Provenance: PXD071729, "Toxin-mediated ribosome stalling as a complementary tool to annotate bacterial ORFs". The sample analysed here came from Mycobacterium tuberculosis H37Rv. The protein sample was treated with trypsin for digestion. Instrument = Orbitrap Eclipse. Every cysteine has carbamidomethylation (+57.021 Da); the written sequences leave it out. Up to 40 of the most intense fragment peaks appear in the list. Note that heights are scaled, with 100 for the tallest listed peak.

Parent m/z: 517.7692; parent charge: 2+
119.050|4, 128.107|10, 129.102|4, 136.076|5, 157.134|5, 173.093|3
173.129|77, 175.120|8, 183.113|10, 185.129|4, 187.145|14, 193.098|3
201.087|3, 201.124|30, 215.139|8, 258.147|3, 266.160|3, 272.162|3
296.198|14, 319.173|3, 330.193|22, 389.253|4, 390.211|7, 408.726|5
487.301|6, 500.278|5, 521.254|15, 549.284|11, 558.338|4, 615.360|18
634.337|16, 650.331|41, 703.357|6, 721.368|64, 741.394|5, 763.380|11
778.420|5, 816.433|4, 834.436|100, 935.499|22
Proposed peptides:
- TVAELMASGR, probability 0.99
Elemental formula: C42H75N13O15S
Calculated mass: 1033.5226 Da
Error: +1.2 ppm
Share of listed intensity explained: 31%
Stretches of unproven order: T1-V2, S8-G9
Fragment annotation: 173.129 a2, 175.120 y1, 183.113 b2-H2O, 201.124 b2, 272.162 b3, 319.173 y3, 390.211 y4, 521.254 y5, 634.337 y6, 763.380 y7
Likely co-fragmented peptide: VTLATCTLR (2+), giving 389.253 y3, 549.284 y4, 650.331 y5, 721.368 y6, 935.499 y8